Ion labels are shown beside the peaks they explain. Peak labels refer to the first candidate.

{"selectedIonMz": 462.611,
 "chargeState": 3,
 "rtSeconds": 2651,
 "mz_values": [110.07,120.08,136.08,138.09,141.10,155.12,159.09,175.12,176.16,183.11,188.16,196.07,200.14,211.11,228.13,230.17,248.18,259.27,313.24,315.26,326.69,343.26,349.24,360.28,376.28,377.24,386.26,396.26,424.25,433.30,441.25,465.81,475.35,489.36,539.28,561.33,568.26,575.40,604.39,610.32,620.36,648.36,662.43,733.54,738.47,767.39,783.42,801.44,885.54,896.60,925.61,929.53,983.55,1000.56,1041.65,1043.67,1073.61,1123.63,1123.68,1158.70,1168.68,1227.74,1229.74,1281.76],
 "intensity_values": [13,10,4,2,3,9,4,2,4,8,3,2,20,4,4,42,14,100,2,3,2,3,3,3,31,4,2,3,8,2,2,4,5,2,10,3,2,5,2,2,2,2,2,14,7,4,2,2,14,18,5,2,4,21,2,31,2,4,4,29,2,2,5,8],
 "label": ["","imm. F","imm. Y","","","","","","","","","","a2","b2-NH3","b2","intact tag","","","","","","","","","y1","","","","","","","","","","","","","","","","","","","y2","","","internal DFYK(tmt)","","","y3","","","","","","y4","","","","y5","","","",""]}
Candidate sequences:
  NLDFYK(tmt)K(tmt) (prob. 99%)
Mods: a TMT 6/10/11-plex tag on K6 and a TMT 6/10/11-plex tag on K7
Chemical formula: C60[13C]8H106N12[15N]2O16
Theoretical neutral mass: 1384.8120 Da
Backbone bonds with an ion: 5 of 6
Species: Bacillus subtilis

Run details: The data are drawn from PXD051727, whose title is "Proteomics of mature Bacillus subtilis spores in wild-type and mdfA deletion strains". This one is from Bacillus subtilis PY79. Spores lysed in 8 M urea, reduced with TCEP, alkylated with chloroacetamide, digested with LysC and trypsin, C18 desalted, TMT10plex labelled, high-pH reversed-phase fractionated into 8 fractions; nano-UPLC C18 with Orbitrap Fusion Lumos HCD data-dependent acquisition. Experimental condition: strain: PY79; material: mature spores; extract: high pH reversed-phase peptide fraction; fraction: 5. Digestion of the proteins employed trypsin.